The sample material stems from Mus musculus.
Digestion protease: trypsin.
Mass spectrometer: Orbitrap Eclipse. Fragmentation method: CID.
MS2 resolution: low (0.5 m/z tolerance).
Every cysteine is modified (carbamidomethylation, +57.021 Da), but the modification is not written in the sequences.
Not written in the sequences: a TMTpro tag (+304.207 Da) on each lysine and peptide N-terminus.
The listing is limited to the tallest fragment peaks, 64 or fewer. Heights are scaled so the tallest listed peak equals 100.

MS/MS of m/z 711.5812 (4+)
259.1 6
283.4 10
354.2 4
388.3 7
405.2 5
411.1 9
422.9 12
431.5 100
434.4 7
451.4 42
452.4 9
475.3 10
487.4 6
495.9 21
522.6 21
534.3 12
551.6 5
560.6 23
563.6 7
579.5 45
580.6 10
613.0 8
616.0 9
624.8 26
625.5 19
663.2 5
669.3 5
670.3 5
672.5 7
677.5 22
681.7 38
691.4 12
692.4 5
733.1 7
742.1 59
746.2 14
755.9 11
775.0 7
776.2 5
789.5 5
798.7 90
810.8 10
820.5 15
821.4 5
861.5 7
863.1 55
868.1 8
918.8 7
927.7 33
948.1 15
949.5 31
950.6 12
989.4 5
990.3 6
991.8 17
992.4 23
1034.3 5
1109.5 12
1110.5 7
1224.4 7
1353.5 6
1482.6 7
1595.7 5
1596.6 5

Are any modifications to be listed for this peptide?
No reportable modification.

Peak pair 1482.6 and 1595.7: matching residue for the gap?
The two peaks differ by 113.1; this matches leucine or isoleucine (L/I), residue mass 113.1.

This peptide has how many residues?
Its length is 19 residues.

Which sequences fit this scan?
EEQEECDEELEEEPGQGAK (99%)

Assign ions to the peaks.
y1	451.4
y2	522.6
y3	579.5
y4²⁺	354.2
y6	861.5
y6²⁺	431.5
y7²⁺	495.9
y8²⁺	560.6
y9²⁺	624.8
y10²⁺	681.7
y11²⁺	746.2
y12²⁺	810.8
y13²⁺	868.1
y14²⁺	948.1
b1	434.4
b3	691.4
b4	820.5
b5	949.5
b5²⁺	475.3
b6	1109.5
b7	1224.4
b8	1353.5
b8²⁺	677.5
b9	1482.6
b9²⁺	742.1
b10	1595.7
b10²⁺	798.7
b11²⁺	863.1
b12²⁺	927.7
b13²⁺	991.8
y9-H2O²⁺	616.0
y10-H2O²⁺	672.5
b9-H2O²⁺	733.1
b10-H2O²⁺	789.5
y1 iso1	452.4
y3 iso1	580.6
b3 iso1	692.4
b4 iso1	821.4
b5 iso1	950.6
b6 iso1	1110.5
b10 iso1	1596.6

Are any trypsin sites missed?
Zero missed sites.